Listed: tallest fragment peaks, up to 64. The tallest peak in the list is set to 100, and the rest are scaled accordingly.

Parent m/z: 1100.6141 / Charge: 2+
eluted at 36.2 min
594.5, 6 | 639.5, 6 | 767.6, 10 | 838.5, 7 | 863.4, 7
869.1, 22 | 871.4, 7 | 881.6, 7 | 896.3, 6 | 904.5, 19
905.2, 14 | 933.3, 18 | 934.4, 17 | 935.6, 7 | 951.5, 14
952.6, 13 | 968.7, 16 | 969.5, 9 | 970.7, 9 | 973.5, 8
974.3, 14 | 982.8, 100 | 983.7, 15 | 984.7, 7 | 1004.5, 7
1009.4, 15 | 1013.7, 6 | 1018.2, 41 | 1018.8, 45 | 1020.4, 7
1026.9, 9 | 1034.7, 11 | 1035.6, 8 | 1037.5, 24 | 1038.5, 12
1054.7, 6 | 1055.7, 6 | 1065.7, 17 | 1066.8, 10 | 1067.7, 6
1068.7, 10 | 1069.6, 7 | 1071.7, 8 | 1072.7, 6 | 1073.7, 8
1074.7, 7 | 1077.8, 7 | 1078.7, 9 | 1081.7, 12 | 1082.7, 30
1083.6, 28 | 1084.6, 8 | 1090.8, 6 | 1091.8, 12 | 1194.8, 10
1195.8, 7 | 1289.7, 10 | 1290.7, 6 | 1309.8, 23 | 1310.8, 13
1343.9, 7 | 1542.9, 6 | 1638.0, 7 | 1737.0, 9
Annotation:
639.5,b(6)
767.6,b(7) +Q
881.6,b(9) +GG
1065.7,b(11) +AL
1194.8,b(12) +E
1309.8,b(13) +D
1638.0,b(16) +SQL
1737.0,b(17) +V
869.1,b(17)(2+)
904.5,b(18)(2+) +A
982.8,b(20)(2+) +GV
1018.2,b(21)(2+) +A
863.4,b(9)-H2O
1091.8,precursor-H2O(2+)
1066.8,b(11) iso1
1195.8,b(12) iso1
1310.8,b(13) iso1
Top candidate: IGIKKVQGGALEDSQLVAGVAF
Est. probability: 99%
Molecular formula: C99H166N26O30
Calculated monoisotopic mass: 2199.2263 Da
Intensity explained: 38%
Cleavages seen: 11 of 21
From protein: T-complex protein 1 subunit eta (CCT7, Q99832)
Protein positions: 195-216
Species: Homo sapiens
Observed mass: 2199.214 Da
Peptide ends: one end was not made by the enzyme
Order not fixed by the main ion series: I1-V6, A10-L11, S14-L16, G19-V20

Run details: Organism(s): Homo sapiens. Experimental condition: strain: MCF-10A; material: cells, GFP-CELF1 immunoprecipitate gel band; genotype: overexpression of GFP-tagged wild-type CELF1; extract: chymotrypsin digest. The peptides result from digestion with chymotrypsin. Measured on Orbitrap Fusion Lumos (CID). Fragment tolerance: 0.5 m/z.